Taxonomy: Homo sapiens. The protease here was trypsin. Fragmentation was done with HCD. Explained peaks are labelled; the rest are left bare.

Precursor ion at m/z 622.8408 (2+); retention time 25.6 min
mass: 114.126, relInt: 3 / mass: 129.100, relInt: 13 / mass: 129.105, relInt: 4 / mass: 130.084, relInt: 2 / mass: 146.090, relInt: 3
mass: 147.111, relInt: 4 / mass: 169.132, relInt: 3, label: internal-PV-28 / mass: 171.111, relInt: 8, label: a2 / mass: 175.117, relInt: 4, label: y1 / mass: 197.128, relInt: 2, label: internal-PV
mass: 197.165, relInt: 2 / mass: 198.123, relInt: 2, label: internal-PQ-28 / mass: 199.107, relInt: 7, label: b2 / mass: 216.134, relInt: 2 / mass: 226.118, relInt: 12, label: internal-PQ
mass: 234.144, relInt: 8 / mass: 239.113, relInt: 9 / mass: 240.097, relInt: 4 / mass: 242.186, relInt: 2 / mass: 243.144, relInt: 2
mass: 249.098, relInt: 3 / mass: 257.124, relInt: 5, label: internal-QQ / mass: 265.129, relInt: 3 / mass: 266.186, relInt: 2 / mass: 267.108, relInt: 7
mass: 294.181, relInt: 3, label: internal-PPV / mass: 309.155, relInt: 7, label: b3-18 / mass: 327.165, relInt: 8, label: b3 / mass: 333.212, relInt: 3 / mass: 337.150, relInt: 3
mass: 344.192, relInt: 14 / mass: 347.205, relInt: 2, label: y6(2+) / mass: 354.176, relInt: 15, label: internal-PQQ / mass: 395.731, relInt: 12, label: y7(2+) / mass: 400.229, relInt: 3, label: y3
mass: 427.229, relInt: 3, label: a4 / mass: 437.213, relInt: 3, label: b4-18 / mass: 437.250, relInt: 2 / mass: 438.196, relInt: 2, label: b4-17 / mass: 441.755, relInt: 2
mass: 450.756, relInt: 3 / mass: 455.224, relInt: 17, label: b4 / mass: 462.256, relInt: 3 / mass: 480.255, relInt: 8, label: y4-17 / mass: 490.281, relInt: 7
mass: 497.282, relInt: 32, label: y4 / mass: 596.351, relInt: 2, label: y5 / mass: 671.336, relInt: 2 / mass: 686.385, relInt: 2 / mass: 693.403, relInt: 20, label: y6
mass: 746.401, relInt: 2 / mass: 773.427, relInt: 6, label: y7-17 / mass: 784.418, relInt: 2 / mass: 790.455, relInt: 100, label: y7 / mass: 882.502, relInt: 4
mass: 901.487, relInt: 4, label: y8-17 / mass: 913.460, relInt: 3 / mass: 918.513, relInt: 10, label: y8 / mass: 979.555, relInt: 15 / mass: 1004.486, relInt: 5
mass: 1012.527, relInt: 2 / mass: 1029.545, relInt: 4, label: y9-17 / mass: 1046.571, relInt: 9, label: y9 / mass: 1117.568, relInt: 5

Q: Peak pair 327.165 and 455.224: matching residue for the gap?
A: The gap is 128.059, which matches glutamine (Q), residue mass 128.059.

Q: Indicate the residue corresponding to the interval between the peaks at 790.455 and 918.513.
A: The peaks are 128.058 apart, matching glutamine (Q) with residue mass 128.059.

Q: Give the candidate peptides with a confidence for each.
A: TPQQPPVPPQR [almost certain, 99%]